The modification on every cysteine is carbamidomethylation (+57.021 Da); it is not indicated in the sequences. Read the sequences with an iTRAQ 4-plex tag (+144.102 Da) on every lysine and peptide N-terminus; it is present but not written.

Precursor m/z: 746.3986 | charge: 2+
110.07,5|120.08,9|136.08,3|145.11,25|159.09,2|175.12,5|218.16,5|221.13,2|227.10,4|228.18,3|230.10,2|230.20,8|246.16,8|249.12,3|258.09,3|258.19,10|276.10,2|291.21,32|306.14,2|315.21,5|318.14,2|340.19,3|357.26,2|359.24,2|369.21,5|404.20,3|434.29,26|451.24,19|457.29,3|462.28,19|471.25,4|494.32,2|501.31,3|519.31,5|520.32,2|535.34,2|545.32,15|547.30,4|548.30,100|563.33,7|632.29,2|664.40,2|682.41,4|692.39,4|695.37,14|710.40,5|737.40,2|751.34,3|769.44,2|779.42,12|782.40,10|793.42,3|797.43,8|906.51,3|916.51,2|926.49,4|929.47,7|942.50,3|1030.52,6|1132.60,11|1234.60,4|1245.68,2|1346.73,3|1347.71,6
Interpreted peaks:
291.21 y1 +K
451.24 y2 +C
548.30 y3 +P
695.37 y4 +F
782.40 y5 +S
929.47 y6 +F
1030.52 y7 +T
1234.60 y9 +GF
258.19 b1 +L
315.21 b2 +G
462.28 b3 +F
563.33 b4 +T
710.40 b5 +F
797.43 b6 +S
545.32 b4-H2O
692.39 b5-H2O
779.42 b6-H2O
926.49 b7-H2O
230.20 a1
434.29 a3
535.34 a4
682.41 a5
769.44 a6
221.13 internal-FT-CO
230.10 internal-PC-CO
249.12 internal-FT
258.09 internal-PC
306.14 internal-GFT
120.08 F immonium
145.11 intact tag
Candidate: LGFTFSFPCK
Probability: 99%
Runners-up: n/a
Elemental formula: C66[13C]6H106N14[15N]2O16S
Precursor error: -0.6 ppm
Share of listed intensity explained: 76%
Backbone bonds with an ion: 9 of 9
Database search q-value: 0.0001
Precursor neutral mass: 1490.783 Da
Cleavage: one end was not made by the enzyme
Residues the ladder does not order: none

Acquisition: Material from Mus musculus was analysed. Recorded for this sample: material: sperm; itraq mix: Cmtm4 knockout and wild type. Enzyme: trypsin. Instrument = Q Exactive.